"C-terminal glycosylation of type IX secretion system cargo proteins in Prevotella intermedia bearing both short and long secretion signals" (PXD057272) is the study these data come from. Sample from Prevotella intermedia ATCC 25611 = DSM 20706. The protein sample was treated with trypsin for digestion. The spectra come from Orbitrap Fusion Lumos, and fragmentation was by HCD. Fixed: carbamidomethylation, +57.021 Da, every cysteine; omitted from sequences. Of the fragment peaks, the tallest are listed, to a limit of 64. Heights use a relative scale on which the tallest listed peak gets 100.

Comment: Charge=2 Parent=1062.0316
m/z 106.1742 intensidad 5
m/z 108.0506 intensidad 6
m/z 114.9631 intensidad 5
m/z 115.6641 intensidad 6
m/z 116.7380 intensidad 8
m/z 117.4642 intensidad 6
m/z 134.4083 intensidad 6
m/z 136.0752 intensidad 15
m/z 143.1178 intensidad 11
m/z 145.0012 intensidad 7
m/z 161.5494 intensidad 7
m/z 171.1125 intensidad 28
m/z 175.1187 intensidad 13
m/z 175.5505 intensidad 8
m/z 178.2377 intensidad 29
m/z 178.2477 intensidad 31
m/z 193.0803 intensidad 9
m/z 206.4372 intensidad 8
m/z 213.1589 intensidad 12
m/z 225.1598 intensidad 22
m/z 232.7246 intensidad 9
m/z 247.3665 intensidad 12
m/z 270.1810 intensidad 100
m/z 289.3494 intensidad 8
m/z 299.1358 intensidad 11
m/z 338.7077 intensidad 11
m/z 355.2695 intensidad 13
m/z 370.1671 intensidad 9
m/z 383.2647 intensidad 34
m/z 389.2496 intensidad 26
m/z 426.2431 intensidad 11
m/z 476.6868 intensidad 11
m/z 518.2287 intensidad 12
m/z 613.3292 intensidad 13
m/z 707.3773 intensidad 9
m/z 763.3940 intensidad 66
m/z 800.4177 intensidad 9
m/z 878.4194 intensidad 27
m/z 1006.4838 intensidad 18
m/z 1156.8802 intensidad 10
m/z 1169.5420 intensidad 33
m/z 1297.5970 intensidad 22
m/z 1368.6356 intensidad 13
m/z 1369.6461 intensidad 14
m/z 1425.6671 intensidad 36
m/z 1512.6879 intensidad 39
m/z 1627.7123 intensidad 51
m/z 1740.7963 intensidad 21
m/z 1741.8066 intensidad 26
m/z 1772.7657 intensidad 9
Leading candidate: GLVLIDSGAQYQDGTTDITR
Match confidence: secure, 99%
Molecular formula: C90H147N25O34
Theoretical neutral mass: 2122.0542 Da
Precursor mass error: -2.6 ppm
Precursor neutral mass: 2122.049 Da
What each peak is:
m/z 106.1742 intensidad 5 <none>
m/z 108.0506 intensidad 6 <none>
m/z 114.9631 intensidad 5 <none>
m/z 115.6641 intensidad 6 <none>
m/z 116.7380 intensidad 8 <none>
m/z 117.4642 intensidad 6 <none>
m/z 134.4083 intensidad 6 <none>
m/z 136.0752 intensidad 15 <immonium Y>
m/z 143.1178 intensidad 11 <a2+>
m/z 145.0012 intensidad 7 <none>
m/z 161.5494 intensidad 7 <none>
m/z 171.1125 intensidad 28 <b2+>
m/z 175.1187 intensidad 13 <y1+>
m/z 175.5505 intensidad 8 <none>
m/z 178.2377 intensidad 29 <none>
m/z 178.2477 intensidad 31 <none>
m/z 193.0803 intensidad 9 <none>
m/z 206.4372 intensidad 8 <none>
m/z 213.1589 intensidad 12 <internal LV>
m/z 225.1598 intensidad 22 <none>
m/z 232.7246 intensidad 9 <none>
m/z 247.3665 intensidad 12 <none>
m/z 270.1810 intensidad 100 <b3+>
m/z 289.3494 intensidad 8 <none>
m/z 299.1358 intensidad 11 <none>
m/z 338.7077 intensidad 11 <none>
m/z 355.2695 intensidad 13 <a4+>
m/z 370.1671 intensidad 9 <none>
m/z 383.2647 intensidad 34 <b4+>
m/z 389.2496 intensidad 26 <y3+>
m/z 426.2431 intensidad 11 <none>
m/z 476.6868 intensidad 11 <none>
m/z 518.2287 intensidad 12 <none>
m/z 613.3292 intensidad 13 <none>
m/z 707.3773 intensidad 9 <none>
m/z 763.3940 intensidad 66 <y7+>
m/z 800.4177 intensidad 9 <none>
m/z 878.4194 intensidad 27 <y8+>
m/z 1006.4838 intensidad 18 <y9+>
m/z 1156.8802 intensidad 10 <none>
m/z 1169.5420 intensidad 33 <y10+>
m/z 1297.5970 intensidad 22 <y11+>
m/z 1368.6356 intensidad 13 <y12+>
m/z 1369.6461 intensidad 14 <y12+ 13C>
m/z 1425.6671 intensidad 36 <y13+>
m/z 1512.6879 intensidad 39 <y14+>
m/z 1627.7123 intensidad 51 <y15+>
m/z 1740.7963 intensidad 21 <y16+>
m/z 1741.8066 intensidad 26 <y16+ 13C>
m/z 1772.7657 intensidad 9 <none>